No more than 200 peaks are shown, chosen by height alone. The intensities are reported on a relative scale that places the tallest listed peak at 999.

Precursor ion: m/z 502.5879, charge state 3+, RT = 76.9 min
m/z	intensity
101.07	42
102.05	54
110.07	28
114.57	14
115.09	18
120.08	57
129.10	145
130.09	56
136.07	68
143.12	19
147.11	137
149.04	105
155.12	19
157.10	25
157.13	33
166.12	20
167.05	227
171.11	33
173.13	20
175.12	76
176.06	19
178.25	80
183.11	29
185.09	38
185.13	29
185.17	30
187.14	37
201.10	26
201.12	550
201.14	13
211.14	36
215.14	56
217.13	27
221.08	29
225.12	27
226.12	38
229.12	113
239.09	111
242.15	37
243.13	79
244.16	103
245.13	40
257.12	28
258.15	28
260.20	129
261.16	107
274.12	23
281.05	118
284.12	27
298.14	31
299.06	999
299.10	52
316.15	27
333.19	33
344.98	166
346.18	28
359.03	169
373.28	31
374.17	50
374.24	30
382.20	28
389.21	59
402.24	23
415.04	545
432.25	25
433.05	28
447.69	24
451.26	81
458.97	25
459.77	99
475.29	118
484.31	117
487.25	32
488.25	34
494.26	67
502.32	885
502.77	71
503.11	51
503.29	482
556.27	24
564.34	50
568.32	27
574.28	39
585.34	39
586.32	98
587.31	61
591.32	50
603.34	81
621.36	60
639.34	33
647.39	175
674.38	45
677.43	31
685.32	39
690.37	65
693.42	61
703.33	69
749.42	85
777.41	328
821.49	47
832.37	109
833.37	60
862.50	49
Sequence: LPFESEEAQTLNK (90%)
Calculated monoisotopic mass: 1504.7409 Da
Precursor error: +0.6 ppm
Matched intensity: 15%
Bond coverage: 10 of 12
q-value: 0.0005
Observed mass: 1504.742 Da
Order taken from the database: L1-P2, F3-E4
Assignments: immonium Q 101.07, immonium E 102.05, immonium F 120.08, y1-18 129.10, y1-17 130.09, y1 147.11, b2 211.14, y2 261.16, y3 374.24, y4 475.29, b4 487.25, b5-18 556.27, b5 574.28, y5-18 585.34, y5-17 586.32, y5 603.34, y6 674.38, b6-18 685.32, b6 703.33, b7 832.37, b7 isotope 833.37

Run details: Sample details: organism: Saccharomyces cerevisiae. Proteins were cut into peptides with trypsin. Fragmented by HCD.